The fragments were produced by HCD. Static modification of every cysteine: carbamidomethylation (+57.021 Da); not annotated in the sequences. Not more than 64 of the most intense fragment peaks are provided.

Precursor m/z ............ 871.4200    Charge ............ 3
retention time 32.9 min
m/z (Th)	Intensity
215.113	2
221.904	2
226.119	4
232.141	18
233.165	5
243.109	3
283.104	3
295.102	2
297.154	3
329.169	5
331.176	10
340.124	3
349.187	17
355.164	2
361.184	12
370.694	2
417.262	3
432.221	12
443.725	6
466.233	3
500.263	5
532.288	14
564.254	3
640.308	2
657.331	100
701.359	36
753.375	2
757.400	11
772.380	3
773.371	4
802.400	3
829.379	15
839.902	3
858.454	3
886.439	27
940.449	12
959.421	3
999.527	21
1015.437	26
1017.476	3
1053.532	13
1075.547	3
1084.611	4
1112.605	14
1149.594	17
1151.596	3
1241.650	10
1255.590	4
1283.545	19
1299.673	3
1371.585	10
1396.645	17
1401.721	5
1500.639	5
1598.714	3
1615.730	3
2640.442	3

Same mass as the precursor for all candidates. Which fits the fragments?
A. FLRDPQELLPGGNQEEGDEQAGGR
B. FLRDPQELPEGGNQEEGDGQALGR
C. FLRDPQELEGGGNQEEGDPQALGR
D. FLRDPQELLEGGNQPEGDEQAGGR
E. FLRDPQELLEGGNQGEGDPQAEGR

Which one? E, FLRDPQELLEGGNQGEGDPQAEGR.

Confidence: confident
Fragment annotation:
y2-NH3	215.113
internal-PQ	226.119
y2	232.141
a2	233.165
internal-NQ	243.109
internal-PQA	297.154
y6++	329.169
internal-PQE	355.164
y3	361.184
b6-NH3++	370.694
b3	417.262
y4	432.221
b7++	443.725
b8++	500.263
b4	532.288
y6-NH3	640.308
y6	657.331
b6	757.400
y8	829.379
b7	886.439
b8	999.527
y10	1015.437
a9	1084.611
b9	1112.605
b10	1241.650
y14	1371.585
y15	1500.639